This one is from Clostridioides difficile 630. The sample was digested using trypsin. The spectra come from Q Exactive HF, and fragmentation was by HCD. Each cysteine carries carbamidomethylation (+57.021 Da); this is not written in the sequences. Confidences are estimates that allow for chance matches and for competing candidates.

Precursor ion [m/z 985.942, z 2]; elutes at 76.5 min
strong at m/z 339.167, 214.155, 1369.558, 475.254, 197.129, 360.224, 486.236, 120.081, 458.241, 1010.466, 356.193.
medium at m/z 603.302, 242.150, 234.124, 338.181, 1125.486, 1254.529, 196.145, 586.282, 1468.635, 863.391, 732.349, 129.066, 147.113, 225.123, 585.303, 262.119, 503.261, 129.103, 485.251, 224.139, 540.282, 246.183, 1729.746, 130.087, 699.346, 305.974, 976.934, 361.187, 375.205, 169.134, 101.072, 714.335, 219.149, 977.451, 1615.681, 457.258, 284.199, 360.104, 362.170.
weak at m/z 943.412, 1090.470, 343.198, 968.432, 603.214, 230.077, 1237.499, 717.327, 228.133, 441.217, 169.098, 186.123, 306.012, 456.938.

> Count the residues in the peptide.
Length: 16 residues.

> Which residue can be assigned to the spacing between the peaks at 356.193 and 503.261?
The match is phenylalanine (F): gap 147.068, residue mass 147.068.

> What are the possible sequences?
{"QINFVDEDFMEQN[Deamidated]NVK": 0.98}

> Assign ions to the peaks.
a1 101.072
imm. F 120.081
y1-18 129.103
y1-17 130.087
y1 147.113
a2 214.155
b2-18 224.139
b2-17 225.123
internal IN 228.133
internal N[Deamidated]N 230.077
internal NF-28 234.124
b2 242.150
y2 246.183
internal NF 262.119
b3-18 338.181
b3-17 339.167
y3-17 343.198
b3 356.193
internal DED 360.104
y3 360.224
internal NFV 361.187
internal FVD 362.170
internal INF 375.205
y4 475.254
b4-18 485.251
b4-17 486.236
b4 503.261
b5-17 585.303
y5-17 586.282
y5 603.302
b6-18 699.346
y6-18 714.335
y6 732.349
y7 863.391
b8-18 943.412
precursor-18^2+ 976.934
y8 1010.466
b9-18 1090.470
y9 1125.486
y10-17 1237.499
y10 1254.529
y11 1369.558
y12 1468.635
y13 1615.681
y14 1729.746

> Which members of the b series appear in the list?
b2, b3 and b4.